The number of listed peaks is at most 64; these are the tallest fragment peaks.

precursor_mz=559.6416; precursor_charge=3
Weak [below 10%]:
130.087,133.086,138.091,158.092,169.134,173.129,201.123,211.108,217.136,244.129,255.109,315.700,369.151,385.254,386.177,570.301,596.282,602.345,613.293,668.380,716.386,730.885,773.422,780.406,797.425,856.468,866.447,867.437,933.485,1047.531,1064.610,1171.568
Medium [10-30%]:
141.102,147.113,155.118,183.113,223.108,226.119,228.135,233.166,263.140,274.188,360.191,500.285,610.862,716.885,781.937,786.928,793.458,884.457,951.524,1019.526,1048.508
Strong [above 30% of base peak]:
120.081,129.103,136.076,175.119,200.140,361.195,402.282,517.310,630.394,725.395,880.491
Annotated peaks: 175.119 (y1 +R), 797.425 (y6), 884.457 (y7 +S), 1047.531 (y8 +Y), 517.310 (b4), 630.394 (b5 +I), 315.700 (b5++), 793.458 (b6 +Y), 880.491 (b7 +S), 158.092 (y1-NH3), 780.406 (y6-NH3), 866.447 (y7-H2O), 867.437 (y7-NH3), 500.285 (b4-NH3), 120.081 (immonium F), 136.076 (immonium Y)
Leading candidate: KLFQIYSKSPFYR - fairly high, 90%
Modifications: none
Elemental formula: C82H121N19O19
Calculated mass: 1675.9086 Da
Precursor mass error: -3.4 ppm
Matched intensity: 36%
Bonds covered: 5 of 12
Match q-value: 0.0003
Neutral mass: 1675.903 Da

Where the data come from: The protease here was trypsin. The fragmentation method was HCD, and the measurements were made on Q Exactive HF.